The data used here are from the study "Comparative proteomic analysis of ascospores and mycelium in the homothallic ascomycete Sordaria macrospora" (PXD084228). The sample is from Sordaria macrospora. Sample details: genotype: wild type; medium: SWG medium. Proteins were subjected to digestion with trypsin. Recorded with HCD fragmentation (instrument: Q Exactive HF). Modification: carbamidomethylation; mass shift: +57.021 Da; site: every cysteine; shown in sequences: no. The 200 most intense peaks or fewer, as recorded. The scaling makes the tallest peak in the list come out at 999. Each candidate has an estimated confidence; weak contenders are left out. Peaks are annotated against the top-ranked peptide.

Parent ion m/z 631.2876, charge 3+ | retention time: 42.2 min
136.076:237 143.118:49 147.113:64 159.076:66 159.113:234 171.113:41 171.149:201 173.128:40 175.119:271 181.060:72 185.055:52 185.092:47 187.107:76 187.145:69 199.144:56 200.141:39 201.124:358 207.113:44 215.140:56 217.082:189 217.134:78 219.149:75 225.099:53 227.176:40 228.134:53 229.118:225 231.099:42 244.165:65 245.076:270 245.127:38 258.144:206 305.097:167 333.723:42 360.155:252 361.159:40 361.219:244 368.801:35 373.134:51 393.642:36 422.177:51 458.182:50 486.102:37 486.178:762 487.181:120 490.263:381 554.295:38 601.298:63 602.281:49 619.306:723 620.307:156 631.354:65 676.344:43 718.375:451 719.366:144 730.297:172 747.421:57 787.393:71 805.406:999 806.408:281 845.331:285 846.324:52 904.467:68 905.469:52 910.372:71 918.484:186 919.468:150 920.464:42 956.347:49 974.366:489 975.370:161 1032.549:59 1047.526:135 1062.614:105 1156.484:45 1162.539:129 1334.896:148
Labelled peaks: 175.119 y1; 361.219 y3; 490.263 y4; 619.306 y5; 718.375 y6; 805.406 y7; 918.484 y8; 1047.526 y9; 225.099 b2; 486.178 b4; 730.297 b6; 845.331 b7; 974.366 b8; 601.298 y5-H2O; 602.281 y5-NH3; 787.393 y7-H2O; 422.177 b4-CH4SO; 910.372 b8-CH4SO; 956.347 b8-H2O; 1156.484 b10-H2O; 458.182 a4; 159.113 int SV-CO; 173.128 int LS-CO; 187.107 int SV; 201.124 int LS; 217.082 int ES; 217.134 int PF-CO; 229.118 int VE; 245.076 int DE; 245.127 int PF; 360.155 int PFD; 361.159 int PFD 13C; 487.181 b4 13C; 620.307 y5 13C; 806.408 y7 13C; 975.370 b8 13C
Proposed peptide: HSM[Oxidation]NPFDELSVEESVR, 99%
Chemical formula: C79H122N22O30S | Error: -0.4 ppm | Matched intensity: 72% | Protein match: Probable electron transfer flavoprotein subunit beta (SMACR_04787, A0A8S9A5B2) | Residues: 101-116 | Organism: Sordaria macrospora | Observed mass: 1890.841 Da